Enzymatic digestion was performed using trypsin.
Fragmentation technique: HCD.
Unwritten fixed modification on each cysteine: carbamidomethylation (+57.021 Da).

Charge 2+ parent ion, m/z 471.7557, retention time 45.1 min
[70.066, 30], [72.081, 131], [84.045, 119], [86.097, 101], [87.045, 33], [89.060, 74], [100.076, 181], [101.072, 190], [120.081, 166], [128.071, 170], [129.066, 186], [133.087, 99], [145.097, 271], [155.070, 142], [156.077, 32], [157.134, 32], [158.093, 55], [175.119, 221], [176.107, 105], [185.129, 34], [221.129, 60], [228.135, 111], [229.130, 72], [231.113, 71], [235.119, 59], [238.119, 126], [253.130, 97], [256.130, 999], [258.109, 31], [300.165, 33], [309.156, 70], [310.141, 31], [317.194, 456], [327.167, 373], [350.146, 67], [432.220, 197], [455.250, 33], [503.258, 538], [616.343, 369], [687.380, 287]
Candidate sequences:
* (fo)-VQALADAAR (90%)
PTMs: formylation on the N-terminus | Calculated mass: 941.4930 Da | Intensity explained: 76% | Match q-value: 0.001 | Neutral mass: 941.497 Da
Assigned peaks: 256.13: b(2), 503.26: y(5), 317.19: y(3), 327.17: b(3), 616.34: y(6), 687.38: y(7), 175.12: y(1), 432.22: y(4), 101.07: Imm-Q, 100.08: a(1), 128.07: b(1), 72.08: Imm-V, 238.12: b(2)-H2O, 84.05: Imm-Q-NH3, 228.14: a(2), 86.10: Imm-L/I, 229.13: y(2)-NH3, 309.16: b(3)-H2O, 158.09: y(1)-NH3, 185.13: int. AL, 300.17: y(3)-NH3, 157.13: int. AL-CO, 258.11: int. ADA, 310.14: b(3)-NH3